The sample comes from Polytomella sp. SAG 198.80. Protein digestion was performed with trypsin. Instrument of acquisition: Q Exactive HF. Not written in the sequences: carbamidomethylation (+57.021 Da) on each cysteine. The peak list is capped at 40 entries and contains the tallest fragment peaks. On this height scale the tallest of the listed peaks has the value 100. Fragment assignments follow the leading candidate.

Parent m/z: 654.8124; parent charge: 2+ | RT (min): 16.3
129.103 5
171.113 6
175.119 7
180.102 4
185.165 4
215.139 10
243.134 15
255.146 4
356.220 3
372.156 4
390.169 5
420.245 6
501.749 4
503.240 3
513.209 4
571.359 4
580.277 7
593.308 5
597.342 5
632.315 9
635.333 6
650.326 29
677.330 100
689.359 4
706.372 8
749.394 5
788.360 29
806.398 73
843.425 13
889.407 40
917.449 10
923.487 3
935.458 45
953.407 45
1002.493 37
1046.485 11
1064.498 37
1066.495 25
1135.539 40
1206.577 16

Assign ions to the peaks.
420.245 is y4, 580.277 is y5 +C, 677.330 is y6 +P, 953.407 is y8 +M[Oxidation]E, 1066.495 is y9 +I, 243.134 is b2 +LE, 356.220 is b3 +I, 129.103 is y1-H2O, 788.360 is y7-H2O, 889.407 is y8-CH4SO, 1002.493 is y9-CH4SO, 215.139 is a2, 390.169 is EIM[Oxidation] internal

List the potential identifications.
LEIM[Oxidation]EPCSSVK (0.99)

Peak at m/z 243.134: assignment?
m/z 243.134 is b2: the first 2 residues (LE), charge 1+.

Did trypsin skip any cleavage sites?
The peptide contains none.

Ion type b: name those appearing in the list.
b2 and b3.

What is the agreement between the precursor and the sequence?
m/z (calc) = 654.8123; error = +0.1 ppm.